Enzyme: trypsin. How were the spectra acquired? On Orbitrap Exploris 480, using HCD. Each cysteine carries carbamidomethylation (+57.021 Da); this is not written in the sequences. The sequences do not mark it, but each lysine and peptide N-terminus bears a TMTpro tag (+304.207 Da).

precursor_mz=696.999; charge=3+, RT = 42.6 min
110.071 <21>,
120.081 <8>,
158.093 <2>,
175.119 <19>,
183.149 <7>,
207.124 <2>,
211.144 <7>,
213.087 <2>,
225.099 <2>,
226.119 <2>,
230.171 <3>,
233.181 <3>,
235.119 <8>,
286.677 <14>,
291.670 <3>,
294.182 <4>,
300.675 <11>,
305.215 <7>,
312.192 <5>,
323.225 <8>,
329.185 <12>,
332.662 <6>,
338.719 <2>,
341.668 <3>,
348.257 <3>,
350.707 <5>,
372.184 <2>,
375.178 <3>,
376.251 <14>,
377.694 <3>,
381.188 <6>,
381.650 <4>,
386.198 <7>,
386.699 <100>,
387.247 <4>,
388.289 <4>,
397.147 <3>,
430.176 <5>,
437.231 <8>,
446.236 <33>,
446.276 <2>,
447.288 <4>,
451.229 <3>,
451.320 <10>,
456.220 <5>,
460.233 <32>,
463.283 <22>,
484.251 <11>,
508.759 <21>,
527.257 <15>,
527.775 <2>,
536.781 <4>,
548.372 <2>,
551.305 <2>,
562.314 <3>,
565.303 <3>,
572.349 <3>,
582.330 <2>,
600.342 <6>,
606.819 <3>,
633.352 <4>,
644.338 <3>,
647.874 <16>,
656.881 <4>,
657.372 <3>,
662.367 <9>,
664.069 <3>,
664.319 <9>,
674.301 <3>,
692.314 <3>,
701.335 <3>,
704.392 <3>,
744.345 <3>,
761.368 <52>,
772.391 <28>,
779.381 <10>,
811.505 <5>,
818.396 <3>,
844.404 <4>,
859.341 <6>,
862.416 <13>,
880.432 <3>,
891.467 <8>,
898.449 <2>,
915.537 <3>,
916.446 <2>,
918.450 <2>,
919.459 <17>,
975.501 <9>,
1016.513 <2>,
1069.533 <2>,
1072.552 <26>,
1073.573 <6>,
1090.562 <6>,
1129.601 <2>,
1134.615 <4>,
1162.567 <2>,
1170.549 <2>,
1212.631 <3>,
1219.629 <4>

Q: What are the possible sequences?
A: ASHGDFPLTPHAS[Phospho]PDR
How sure: 0.99

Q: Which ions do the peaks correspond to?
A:
Imm-H: 110.071
Imm-F: 120.081
y1-NH3: 158.093
y1: 175.119
PL-CO internal: 183.149
PH-CO internal: 207.124
PL internal: 211.144
PD internal: 213.087
SH internal: 225.099
PH internal: 235.119
b3-H2O++: 291.670
PLT-H2O internal: 294.182
b3++: 300.675
cleaved tag: 305.215
PLT internal: 312.192
b4++: 329.185
y6-H3PO4++: 332.662
a1: 348.257
b1: 376.251
b5-H2O++: 377.694
y7-H3PO4++: 381.188
y6++: 381.650
b5++: 386.699
SHGD internal: 397.147
y7++: 430.176
b6-H2O++: 451.229
y4-H3PO4: 456.220
b6++: 460.233
b2: 463.283
b7++: 508.759
y5-H3PO4: 527.257
y10-H3PO4++: 536.781
b8++: 565.303
a3: 572.349
b3-H2O: 582.330
b3: 600.342
b9-H2O++: 606.819
y6-H3PO4: 664.319
y7-H3PO4: 761.368
b5: 772.391
y7: 859.341
y8-H3PO4: 862.416
a6: 891.467
b6: 919.459
y9-H3PO4: 975.501
b7: 1016.513
y10-H3PO4: 1072.552
b8: 1129.601
b9-H2O: 1212.631
y11-H3PO4: 1219.629

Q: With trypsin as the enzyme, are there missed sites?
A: No site was missed.

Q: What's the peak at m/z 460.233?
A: m/z 460.233 is identified as b6++, representing the first 6 residues (ASHGDF), charge 2+.

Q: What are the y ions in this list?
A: y1, y6 and y7.